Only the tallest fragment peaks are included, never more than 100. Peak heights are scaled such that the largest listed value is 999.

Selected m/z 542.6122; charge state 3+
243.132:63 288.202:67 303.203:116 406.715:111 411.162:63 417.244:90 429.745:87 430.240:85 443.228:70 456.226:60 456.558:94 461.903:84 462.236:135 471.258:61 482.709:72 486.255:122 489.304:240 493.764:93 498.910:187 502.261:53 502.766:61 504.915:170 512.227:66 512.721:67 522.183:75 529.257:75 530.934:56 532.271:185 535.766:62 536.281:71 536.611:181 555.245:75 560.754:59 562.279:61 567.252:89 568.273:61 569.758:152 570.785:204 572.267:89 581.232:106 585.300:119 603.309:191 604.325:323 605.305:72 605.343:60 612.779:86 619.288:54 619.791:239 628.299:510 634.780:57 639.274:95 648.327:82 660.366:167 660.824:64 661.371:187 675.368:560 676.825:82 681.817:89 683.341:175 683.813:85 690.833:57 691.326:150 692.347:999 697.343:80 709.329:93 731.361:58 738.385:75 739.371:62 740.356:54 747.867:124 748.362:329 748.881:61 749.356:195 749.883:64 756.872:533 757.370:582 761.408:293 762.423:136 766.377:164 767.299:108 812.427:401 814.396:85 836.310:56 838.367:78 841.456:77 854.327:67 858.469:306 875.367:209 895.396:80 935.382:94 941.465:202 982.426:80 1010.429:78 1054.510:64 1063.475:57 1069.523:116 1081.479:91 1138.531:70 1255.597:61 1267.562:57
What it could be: unassigned
Observed mass: 1624.815 Da

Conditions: Sample: Adineta vaga. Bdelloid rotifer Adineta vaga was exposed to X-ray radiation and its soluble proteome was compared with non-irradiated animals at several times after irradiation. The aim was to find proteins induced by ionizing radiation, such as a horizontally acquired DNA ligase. The proteins underwent trypsin digestion. MS/MS acquired on timsTOF Pro.